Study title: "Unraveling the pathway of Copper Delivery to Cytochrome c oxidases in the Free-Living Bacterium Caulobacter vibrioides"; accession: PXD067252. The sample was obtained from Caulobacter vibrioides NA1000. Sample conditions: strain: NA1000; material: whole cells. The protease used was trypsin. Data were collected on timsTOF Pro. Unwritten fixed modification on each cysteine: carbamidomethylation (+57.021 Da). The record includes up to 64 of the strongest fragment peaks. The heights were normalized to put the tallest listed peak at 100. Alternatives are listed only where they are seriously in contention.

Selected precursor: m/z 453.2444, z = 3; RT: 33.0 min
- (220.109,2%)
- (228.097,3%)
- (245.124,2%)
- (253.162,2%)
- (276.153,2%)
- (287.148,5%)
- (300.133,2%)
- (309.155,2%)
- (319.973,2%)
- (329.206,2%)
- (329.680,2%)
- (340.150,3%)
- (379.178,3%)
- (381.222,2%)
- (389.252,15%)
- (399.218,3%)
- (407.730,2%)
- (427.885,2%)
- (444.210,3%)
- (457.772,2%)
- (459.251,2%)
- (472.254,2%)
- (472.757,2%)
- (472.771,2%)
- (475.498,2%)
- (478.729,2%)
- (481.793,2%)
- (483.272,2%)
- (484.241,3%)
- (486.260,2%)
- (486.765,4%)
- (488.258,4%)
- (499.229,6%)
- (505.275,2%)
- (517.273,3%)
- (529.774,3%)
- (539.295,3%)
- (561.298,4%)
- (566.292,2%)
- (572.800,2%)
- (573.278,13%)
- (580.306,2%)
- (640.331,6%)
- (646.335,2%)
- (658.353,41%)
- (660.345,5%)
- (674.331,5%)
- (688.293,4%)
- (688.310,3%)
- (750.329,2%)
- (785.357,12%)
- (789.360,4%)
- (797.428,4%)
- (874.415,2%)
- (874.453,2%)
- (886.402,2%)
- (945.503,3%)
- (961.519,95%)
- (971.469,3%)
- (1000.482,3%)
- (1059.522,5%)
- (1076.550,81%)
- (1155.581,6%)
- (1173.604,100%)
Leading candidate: AIPDFRPGDTLR 99%
Formula: C60H96N18O18
Calculated mass: 1356.7150 Da
Matched intensity: 73%
Cleavages seen: 7 of 11
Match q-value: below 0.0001
Source protein: Large ribosomal subunit protein bL19 (rplS, P58167)
Location: 22-33
Organism: Caulobacter vibrioides
Neutral mass: 1356.711 Da
Interpreted peaks:
mz,ion
329.68,y6++
389.25,y3+
399.22,b7++
407.73,y7++
472.25,y8-H2O++
472.76,y8-NH3++
484.24,internal-PGDTL
486.26,y4-H2O+
529.77,y9-H2O++
561.30,y5+
640.33,y6-H2O+
658.35,y6+
797.43,b7+
961.52,y8+
1059.52,y9-NH3+
1076.55,y9+
1155.58,y10-H2O+
1173.60,y10+